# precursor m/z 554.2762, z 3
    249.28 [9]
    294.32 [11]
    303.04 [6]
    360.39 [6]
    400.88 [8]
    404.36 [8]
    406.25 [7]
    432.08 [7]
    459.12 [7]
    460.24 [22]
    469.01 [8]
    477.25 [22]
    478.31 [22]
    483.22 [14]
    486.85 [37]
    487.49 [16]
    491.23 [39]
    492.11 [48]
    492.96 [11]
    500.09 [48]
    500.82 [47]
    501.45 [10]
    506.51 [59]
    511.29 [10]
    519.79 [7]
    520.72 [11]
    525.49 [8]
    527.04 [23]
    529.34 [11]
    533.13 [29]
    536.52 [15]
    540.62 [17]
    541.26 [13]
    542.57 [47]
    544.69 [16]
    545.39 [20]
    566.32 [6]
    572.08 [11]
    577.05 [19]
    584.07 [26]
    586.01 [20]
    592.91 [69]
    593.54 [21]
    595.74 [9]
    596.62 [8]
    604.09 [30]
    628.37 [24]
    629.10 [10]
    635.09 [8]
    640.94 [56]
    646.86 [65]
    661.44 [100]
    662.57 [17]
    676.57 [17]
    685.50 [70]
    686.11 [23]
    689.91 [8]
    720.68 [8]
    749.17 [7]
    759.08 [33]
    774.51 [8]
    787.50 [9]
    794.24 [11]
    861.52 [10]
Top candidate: SGM[+15.9949]NAWHSLGLSTVGK [99%]
Elemental formula: C71H113N21O23S
Calculated mass: 1659.8039 Da
Precursor error: +1.7 ppm
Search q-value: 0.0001
Order taken from the database: T13-K16
Interpreted peaks:
| m/z | ion |
|---|---|
| 404.36 | y4 |
| 491.23 | y5 |
| 661.44 | y7 |
| 774.51 | y8 |
| 861.52 | y9 |
| 500.09 | y10++ |
| 592.91 | y11++ |
| 628.37 | y12++ |
| 685.50 | y13++ |
| 759.08 | y14++ |
| 506.51 | y14+++ |
| 787.50 | y15++ |
| 406.25 | b4 |
| 477.25 | b5 |
| 400.88 | b7++ |
| 500.82 | b9++ |
| 529.34 | b10++ |
| 586.01 | b11++ |
| 459.12 | b5-H2O |
| 662.57 | y7 isotope |

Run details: Species listed for the study: Bathymodiolus thermophilus and Bathymodiolus azoricus. Proteins were digested with trypsin. Fragment m/z values are accurate only to about 0.5.